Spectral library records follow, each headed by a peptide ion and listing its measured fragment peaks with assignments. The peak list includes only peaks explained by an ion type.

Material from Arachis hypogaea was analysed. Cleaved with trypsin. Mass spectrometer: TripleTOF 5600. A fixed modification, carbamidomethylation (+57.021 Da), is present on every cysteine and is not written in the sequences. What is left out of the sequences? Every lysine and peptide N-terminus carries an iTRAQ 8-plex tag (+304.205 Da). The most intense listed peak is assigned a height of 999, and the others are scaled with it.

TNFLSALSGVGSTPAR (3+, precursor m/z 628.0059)
175.121	280	y1
406.260	530	b1
520.299	570	b2
588.316	479	y6
667.367	999	b3
744.412	228	y8
780.448	301	b4
831.427	623	y9
849.479	311	b5-H2O
867.475	305	b5
938.517	415	b6
Estimated confidence: confident

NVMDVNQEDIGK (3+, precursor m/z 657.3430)
419.254	708	b1
451.326	649	y1
490.325	236	a2
508.339	999	y2
518.332	627	b2
621.425	362	y3
649.367	619	b3
736.438	481	y4
764.389	781	b4
863.459	389	b5
865.501	402	y5
977.499	324	b6
1105.558	235	b7
Estimated confidence: confident